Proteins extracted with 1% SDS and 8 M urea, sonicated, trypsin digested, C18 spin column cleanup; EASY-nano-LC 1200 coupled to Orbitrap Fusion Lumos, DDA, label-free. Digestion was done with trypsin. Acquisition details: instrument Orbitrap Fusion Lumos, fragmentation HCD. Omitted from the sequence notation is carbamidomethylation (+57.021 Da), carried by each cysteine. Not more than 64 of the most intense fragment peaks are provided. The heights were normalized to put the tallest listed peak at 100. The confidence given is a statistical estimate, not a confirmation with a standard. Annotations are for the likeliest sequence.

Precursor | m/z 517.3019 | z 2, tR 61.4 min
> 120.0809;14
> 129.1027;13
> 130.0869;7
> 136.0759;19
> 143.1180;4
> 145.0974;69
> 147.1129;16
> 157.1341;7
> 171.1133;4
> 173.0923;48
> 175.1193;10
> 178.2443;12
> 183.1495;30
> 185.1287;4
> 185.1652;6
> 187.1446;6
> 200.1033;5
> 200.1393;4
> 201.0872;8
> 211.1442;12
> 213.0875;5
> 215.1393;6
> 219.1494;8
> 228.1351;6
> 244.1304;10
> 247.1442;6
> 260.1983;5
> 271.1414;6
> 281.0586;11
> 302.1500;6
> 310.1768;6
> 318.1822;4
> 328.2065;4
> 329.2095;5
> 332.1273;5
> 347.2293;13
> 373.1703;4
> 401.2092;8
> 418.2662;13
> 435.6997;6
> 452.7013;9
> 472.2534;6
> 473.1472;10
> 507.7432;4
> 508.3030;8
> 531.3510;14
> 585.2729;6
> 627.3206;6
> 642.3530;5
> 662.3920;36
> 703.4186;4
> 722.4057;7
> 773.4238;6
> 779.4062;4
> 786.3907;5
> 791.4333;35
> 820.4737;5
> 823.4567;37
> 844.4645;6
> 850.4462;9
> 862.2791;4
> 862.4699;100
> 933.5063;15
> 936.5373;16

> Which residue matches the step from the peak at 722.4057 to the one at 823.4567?
Observed 101.0510, residue mass 101.0477, matched to threonine (T).

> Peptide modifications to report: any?
No, none to report.

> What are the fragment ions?
ion	m/z
y1-H2O	129.1027
y1-NH3	130.0869
immonium Y	136.0759
y1	147.1129
a2	183.1495
b2	211.1442
y2	310.1768
y6	722.4057
y7	823.4567
y8	936.5373

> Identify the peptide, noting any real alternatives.
PLTGLEIYK 0.99
Further peaks fit a co-eluting peptide: TAAEMLASLK (2+), giving b2 173.0923, b3 244.1304, y2 260.1983, y3 347.2293, b4 373.1703, y4 418.2662, y5 531.3510, y6 662.3920, y7 791.4333, y8 862.4699, y9 933.5063